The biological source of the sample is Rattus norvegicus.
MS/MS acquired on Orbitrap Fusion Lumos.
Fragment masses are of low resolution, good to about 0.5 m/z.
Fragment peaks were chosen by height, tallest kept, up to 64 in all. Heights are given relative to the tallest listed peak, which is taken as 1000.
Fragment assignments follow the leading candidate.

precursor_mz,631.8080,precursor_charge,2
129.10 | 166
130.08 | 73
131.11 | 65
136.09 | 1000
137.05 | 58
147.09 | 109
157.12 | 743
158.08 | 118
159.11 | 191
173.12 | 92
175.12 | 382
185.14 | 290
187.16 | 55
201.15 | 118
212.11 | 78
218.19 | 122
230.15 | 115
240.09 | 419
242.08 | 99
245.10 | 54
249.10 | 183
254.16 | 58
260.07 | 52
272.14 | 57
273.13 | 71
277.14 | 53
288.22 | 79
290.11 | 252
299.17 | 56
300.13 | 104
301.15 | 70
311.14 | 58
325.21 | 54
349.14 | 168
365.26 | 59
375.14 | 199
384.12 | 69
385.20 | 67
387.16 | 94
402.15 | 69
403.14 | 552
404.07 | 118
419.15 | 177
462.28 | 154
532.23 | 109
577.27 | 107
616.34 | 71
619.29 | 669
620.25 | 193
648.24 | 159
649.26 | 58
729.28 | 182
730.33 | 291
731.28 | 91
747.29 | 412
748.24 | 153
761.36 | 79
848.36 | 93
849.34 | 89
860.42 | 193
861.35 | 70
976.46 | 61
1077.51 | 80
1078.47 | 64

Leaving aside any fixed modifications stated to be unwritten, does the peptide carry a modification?
Yes. Modification list: ammonia loss on the N-terminus.

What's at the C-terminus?
Arginine (R).

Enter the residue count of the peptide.
Residues: 10.

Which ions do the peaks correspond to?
{"175.12": "y1 +R", "290.11": "y2 +D", "419.15": "y3 +E", "532.23": "y4 +I", "619.29": "y5 +S", "747.29": "y6 +Q", "860.42": "y7 +L", "240.09": "b2 +[Ammonia-loss]-QQ", "403.14": "b3 +Y", "157.12": "y1-H2O", "272.14": "y2-H2O", "273.13": "y2-NH3", "402.15": "y3-NH3", "729.28": "y6-H2O", "730.33": "y6-NH3", "365.26": "y6-H2O++", "212.11": "a2", "375.14": "a3", "616.34": "a5", "136.09": "Y immonium", "404.07": "b3 isotope", "620.25": "y5 isotope", "748.24": "y6 isotope", "861.35": "y7 isotope"}

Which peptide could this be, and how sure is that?
[Ammonia-loss]-QQYLQSIEDR (prob. 99%)